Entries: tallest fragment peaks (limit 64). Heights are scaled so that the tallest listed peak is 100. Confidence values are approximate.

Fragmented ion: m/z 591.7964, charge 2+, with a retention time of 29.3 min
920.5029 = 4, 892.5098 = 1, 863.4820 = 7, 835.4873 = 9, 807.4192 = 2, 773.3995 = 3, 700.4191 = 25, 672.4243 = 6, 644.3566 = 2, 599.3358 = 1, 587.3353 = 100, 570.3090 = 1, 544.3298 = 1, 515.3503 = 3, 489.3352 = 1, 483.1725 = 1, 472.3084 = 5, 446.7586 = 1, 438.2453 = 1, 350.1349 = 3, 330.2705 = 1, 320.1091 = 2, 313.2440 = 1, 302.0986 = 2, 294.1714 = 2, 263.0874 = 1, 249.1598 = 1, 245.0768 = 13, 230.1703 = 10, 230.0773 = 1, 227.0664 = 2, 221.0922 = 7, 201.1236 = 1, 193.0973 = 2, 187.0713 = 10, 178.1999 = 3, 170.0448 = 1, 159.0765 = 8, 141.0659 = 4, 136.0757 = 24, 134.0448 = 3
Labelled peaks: b3 (587.34) | b4 (700.42) | Imm-Y (136.08) | y2-18 (245.08) | whole tag (230.17) | internal-GE (187.07) | a5 (835.49) | internal-GE-28 (159.08) | internal-YG (221.09) | b5 (863.48) | a4 (672.42) | b2 (472.31) | b6 (920.50) | internal-YGE (350.13) | y1 (134.04) | y3-18 (302.10) | y3 (320.11) | internal-YG-28 (193.10) | a1 (330.27) | a6 (892.51) | b3-17 (570.31) | internal-ND (230.08) | y4 (483.17) | y2 (263.09)
Peptide call: K[TMT6plex]NDIYGED (90%)
Mods: a TMT 6/10/11-plex tag on K1
Precursor error: +1.3 ppm
Intensity explained: 89%
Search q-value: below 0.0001
Protein match: Rab GDP dissociation inhibitor beta (Gdi2, Q61598)
Precursor neutral mass: 1181.578 Da

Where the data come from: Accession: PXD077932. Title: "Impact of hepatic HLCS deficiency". Sample: Mus musculus. Experimental condition: run type: fraction series; material: liver; genotype: Hlcs floxed; time: 24 h fasted; tmt mix: eGFP-injected control and iCre-injected Hlcs liver knockout; fraction: 14. The enzyme used for digestion was trypsin. Fragmentation by HCD; spectra measured on Orbitrap Fusion Lumos.